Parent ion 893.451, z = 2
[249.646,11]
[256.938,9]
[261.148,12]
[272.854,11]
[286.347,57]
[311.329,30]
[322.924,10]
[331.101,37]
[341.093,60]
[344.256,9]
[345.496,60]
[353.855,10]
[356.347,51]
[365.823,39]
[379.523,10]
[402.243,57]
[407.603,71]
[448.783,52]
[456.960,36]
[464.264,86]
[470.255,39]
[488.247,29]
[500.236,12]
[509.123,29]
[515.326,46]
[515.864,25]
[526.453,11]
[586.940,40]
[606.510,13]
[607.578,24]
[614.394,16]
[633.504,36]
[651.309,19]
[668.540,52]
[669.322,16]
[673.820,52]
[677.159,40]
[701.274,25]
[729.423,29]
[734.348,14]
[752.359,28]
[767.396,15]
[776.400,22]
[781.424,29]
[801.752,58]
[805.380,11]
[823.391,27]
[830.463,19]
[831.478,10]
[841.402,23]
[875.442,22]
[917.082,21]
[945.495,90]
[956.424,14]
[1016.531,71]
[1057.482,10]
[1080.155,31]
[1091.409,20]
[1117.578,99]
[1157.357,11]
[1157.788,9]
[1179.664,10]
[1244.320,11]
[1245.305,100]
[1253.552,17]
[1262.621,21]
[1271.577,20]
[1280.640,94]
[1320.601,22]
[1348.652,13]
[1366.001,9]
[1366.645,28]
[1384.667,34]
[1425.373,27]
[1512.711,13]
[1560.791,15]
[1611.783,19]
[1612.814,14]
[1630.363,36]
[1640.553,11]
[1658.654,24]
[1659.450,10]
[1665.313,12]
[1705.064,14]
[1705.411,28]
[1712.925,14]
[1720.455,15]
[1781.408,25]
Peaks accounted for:
mz,ion
402.243,y4
515.326,y5
614.394,y6
729.423,y7
830.463,y8
945.495,y9
1016.531,y10
1117.578,y11
1280.640,y12
776.400,y15^2
669.322,b6
841.402,b8
956.424,b9
1057.482,b10
1271.577,b12
1384.667,b13
1512.711,b15
1611.783,b16
1262.621,y12-H2O
767.396,y15-H2O^2
488.247,b5-H2O
651.309,b6-H2O
752.359,b7-H2O
823.391,b8-H2O
1253.552,b12-H2O
1366.645,b13-H2O
Sequence: SFTGLYTADTN[Deamidated]VIGAVR
Est. probability: 0.99
Modified residues: deamidation on N11; Chemical formula: C79H124N20O27; Explained intensity: 34%; Cleavages seen: 12 of 16; Measured neutral mass: 1784.887 Da; Stretches of unproven order: S1-F2, T3-L5, G14-A15

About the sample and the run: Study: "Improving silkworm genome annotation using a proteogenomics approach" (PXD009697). The biological material was derived from Bombyx mori. Proteolysis was carried out with trypsin. Tandem mass spectra were obtained on LTQ Orbitrap.